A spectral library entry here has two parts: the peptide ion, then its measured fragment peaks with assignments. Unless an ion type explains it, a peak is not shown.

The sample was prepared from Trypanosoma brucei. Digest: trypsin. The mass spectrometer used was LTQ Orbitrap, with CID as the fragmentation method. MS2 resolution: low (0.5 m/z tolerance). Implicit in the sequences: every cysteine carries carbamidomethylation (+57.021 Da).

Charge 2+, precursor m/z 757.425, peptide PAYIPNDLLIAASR
(332.3,17) (b3); (404.3,4) (y4); (417.2,12) (a4); (445.2,8) (b4); (517.3,2) (y5); (535.6,5) (y10 2+); (972.7,3) (y9); (1069.6,100) (y10); (1070.7,34) (y10 isotope); (1182.7,6) (y11);
(1183.8,4) (y11 isotope); (1252.6,3) (b12); (1345.7,5) (y12); (1346.7,4) (y12 isotope)
Match confidence: 99%

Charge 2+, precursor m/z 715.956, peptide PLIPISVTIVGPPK
(211.2,8) (b2); (324.2,14) (b3); (341.2,9) (y3); (398.4,4) (y4); (497.4,6) (y5); (554.2,8) (y11 2+); (602.0,10) (y12-H2O 2+); (610.8,26) (y12 2+); (880.5,4) (y9-NH3); (897.6,5) (y9);
(1107.6,100) (y11); (1108.7,34) (y11 isotope)
Match confidence: 99%